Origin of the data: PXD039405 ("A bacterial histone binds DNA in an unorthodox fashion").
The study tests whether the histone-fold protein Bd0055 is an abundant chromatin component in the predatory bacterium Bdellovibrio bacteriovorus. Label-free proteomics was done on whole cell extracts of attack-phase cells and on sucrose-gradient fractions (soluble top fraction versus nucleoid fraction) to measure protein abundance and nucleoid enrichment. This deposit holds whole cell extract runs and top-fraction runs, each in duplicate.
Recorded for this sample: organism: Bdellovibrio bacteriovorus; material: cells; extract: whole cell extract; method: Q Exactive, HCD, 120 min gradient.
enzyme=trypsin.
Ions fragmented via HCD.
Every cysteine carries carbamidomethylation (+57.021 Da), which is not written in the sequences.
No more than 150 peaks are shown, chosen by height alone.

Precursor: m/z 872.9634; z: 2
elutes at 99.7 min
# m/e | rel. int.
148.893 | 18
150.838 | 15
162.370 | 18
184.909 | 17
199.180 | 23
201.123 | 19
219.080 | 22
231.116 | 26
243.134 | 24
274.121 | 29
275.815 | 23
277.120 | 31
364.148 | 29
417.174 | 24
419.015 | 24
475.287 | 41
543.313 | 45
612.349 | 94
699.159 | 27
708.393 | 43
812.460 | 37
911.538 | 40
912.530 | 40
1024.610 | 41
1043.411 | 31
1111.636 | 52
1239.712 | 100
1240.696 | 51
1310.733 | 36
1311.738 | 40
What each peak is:
1239.712  y_13
612.349  y_6
1111.636  y_11
1024.610  y_10
475.287  y_5
911.538  y_9
1311.738  y_14 M+1
812.460  y_8
1310.733  y_14
277.120  internal FE
364.148  internal SFE
417.174  b_4-H2O
201.123  internal SL
Sequence: ASFEAGASLVTVHALSGK (confidence 0.90)
Chemical formula: C77H125N21O25; Precursor mass error: -1.9 ppm; Bonds covered: 8 of 17; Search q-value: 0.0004; Source protein: Orotidine 5'-phosphate decarboxylase (B9G79_04295, A0A1Z3N5V6); Protein's organism: Bdellovibrio bacteriovorus; Residues the ladder does not order: A1-E4, G6-A7, T11-V12, A14-K18